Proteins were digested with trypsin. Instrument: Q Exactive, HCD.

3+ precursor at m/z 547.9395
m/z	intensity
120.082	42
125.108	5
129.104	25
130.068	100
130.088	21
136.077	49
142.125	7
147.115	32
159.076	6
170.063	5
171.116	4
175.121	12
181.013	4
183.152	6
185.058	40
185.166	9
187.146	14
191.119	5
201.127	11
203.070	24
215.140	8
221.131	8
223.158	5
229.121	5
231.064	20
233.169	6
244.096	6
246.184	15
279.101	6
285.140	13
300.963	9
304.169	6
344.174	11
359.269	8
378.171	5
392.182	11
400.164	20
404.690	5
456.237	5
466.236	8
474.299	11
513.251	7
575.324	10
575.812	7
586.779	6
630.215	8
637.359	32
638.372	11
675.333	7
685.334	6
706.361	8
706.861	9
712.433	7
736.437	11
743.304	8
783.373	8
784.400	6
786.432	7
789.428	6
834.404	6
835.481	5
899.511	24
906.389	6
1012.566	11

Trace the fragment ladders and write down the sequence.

At charge 3+, a precursor m/z of 547.9395 gives a neutral mass of 1640.797 Da.

y ions, from the C-terminus, starting at water plus a proton (19.018):
y1 147.115: +128.097 = K
y2 246.184: +99.069 = V
y3 359.269: +113.085 = L/I
y4 474.299: +115.030 = D
y5 637.359: +163.060 = Y
y6 736.437: +99.078 = V
y7 899.511: +163.074 = Y
Interval from the last y ion to the full peptide (MH+): 742.29 = a gap, left open

With a proton (1.007) as the starting point, the b ladder from the N-terminus reads:
b2 231.064: +230.057 = a mass that would fit D + D
b(n) 630.215: +399.151 = a gap, left open
b(n) 743.304: +113.089 = L/I

These singly charged ions give only part of the sequence: [gap 230.057][gap 399.151]LYVYDLVK. Leu and Ile weigh the same, so both are written L.

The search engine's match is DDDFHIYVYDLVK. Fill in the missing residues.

Gap 230.057 -> DD (230.054)
Gap 399.151 -> DFH (399.154)
Its calculated mass is 1640.772 Da, and the precursor gives 1640.797.

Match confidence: 99%
Peak assignments: 136.077 is Y immonium, 120.082 is F immonium, 147.115 is y(1), 637.359 is y(5), 129.104 is y(1)-H2O, 203.070 is a(2), 899.511 is y(7), 130.088 is y(1)-NH3, 400.164 is DFH internal, 231.064 is b(2), 246.184 is y(2), 392.182 is YDL internal, 736.437 is y(6), 1012.566 is y(8), 474.299 is y(4), 575.324 is y(9)++, 706.861 is y(11)++ M+1, 359.269 is y(3), 630.215 is b(5), 706.361 is y(11)++, 743.304 is b(6), 513.251 is DFHI internal, 906.389 is b(7), 378.171 is VYD internal